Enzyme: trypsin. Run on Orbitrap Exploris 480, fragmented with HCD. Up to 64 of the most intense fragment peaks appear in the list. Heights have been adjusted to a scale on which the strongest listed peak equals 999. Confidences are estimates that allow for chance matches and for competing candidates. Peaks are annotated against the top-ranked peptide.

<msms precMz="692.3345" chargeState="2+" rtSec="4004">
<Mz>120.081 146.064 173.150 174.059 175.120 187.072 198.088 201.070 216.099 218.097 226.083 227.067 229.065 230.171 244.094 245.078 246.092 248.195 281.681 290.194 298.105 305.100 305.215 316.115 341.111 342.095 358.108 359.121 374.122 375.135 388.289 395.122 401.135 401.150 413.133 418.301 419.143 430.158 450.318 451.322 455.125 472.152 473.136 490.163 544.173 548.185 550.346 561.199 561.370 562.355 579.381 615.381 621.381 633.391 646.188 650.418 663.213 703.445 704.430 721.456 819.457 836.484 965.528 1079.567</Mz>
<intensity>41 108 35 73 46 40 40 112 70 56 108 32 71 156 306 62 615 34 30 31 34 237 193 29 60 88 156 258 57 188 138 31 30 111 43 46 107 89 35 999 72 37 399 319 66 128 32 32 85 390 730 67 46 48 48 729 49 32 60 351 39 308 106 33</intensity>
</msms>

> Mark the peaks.
451.322 (y1), 579.381 (y2), 650.418 (y3), 721.456 (y4), 836.484 (y5), 965.528 (y6), 1079.567 (y7), 174.059 (b1), 305.100 (b2), 419.143 (b3), 548.185 (b4), 663.213 (b5), 561.370 (y2-H2O), 562.355 (y2-NH3), 633.391 (y3-NH3), 703.445 (y4-H2O), 704.430 (y4-NH3), 819.457 (y5-NH3), 401.135 (b3-H2O), 646.188 (b5-NH3), 146.064 (a1), 187.072 (internal DA), 216.099 (internal NE-CO), 218.097 (internal MN-CO), 226.083 (internal NE-H2O), 227.067 (internal ED-H2O), 244.094 (internal NE), 245.078 (internal ED), 246.092 (internal MN), 298.105 (internal EDA-H2O), 316.115 (internal EDA), 341.111 (internal NED-H2O), 359.121 (internal NED), 375.135 (internal MNE), 430.158 (internal NEDA), 490.163 (internal MNED), 305.215 (intact tag)

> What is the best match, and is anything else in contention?
(+42.01)-MMNEDAAQK(+304.21)
Assignment confidence: firm, 99%

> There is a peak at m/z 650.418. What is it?
m/z: 650.418 | Ion: y3 | Description: the last 3 residues (AQK), charge 1+